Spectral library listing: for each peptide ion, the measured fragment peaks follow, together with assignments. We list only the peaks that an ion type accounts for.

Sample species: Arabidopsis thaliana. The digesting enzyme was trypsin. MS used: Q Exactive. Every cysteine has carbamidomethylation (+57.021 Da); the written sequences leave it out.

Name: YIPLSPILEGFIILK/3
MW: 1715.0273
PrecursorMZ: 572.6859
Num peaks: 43
120.082 14 immonium F
129.103 10 y1-H2O
130.087 9 y1-NH3
136.076 86 immonium Y
147.114 18 y1
183.150 58 internal IP-CO
185.093 8 internal SP
199.181 6 internal IL-CO
201.124 8 internal LS
211.145 42 internal IP
215.140 8 internal LE-CO
227.176 8 internal IL
243.134 11 internal LE
249.161 100 a2
260.198 22 y2
277.157 13 b2
280.167 25 internal PLS-H2O
298.178 58 internal PLS
318.184 21 internal GFI
324.231 6 internal IPL
334.140 9 internal EGF
373.282 20 y3
395.231 9 internal PLSP
411.263 6 internal IPLS
431.268 14 internal GFII
447.228 19 internal LEGF
453.271 6 internal PILE
486.370 11 y4
508.316 32 internal PLSPI
556.313 9 b5-H2O
574.323 9 b5
621.399 11 internal PLSPIL
633.436 6 y5
643.385 3 a6
657.362 5 internal PILEGF
671.379 8 b6
690.459 44 y6
801.487 8 y7-H2O
819.501 40 y7
932.584 30 y8
1045.670 3 y9
1142.724 16 y10
1229.755 10 y11
Match confidence: 99%

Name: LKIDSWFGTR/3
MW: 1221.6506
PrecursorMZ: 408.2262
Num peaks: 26
120.082 92 immonium F
131.082 2 internal GT-CO
158.094 12 y1-NH3
159.078 3 internal GT
159.093 45 immonium W
175.120 29 y1
201.124 5 internal ID-CO
203.067 2 internal DS
229.119 6 internal ID
242.187 8 b2
246.124 3 internal SW-CO
259.141 3 y2-NH3
274.120 7 internal SW
276.167 6 y2
315.179 3 y3-H2O
316.160 10 y3-NH3
325.159 3 y5-NH3++
333.190 100 y3
355.272 3 b3
444.246 2 internal KIDS
463.233 8 y4-NH3
480.260 80 y4
539.316 2 b5-H2O
557.333 2 b5
743.411 3 b6
868.396 3 y7
Match confidence: 98%

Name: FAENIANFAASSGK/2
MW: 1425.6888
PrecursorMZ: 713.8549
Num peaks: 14
120.082 51 immonium F
129.103 100 y1-H2O
130.087 26 y1-NH3
147.113 35 y1
186.125 5 y2-H2O
191.119 20 a2
219.114 23 b2
378.201 16 y4
449.237 11 y5
520.278 12 y6
667.345 5 y7
781.388 12 y8
852.436 65 y9
1079.550 5 y11
Match confidence: 99%

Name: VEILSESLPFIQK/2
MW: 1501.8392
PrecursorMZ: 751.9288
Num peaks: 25
120.082 11 immonium F
129.103 6 y1-H2O
147.113 6 y1
199.182 14 internal IL-CO
201.124 36 a2
217.135 4 internal PF-CO
227.176 4 internal IL
229.120 100 b2
242.152 3 internal IQ
243.136 3 internal EI
245.130 11 internal PF
258.145 6 y2-NH3
275.172 11 y2
314.210 4 a3
342.204 38 b3
358.215 6 internal LPF
388.256 16 y3
486.273 12 internal PFIQ
535.326 3 y4
632.380 73 y5
745.470 10 y6
832.494 14 y7
961.550 21 y8
1048.575 43 y9
1161.653 21 y10
Match confidence: 99%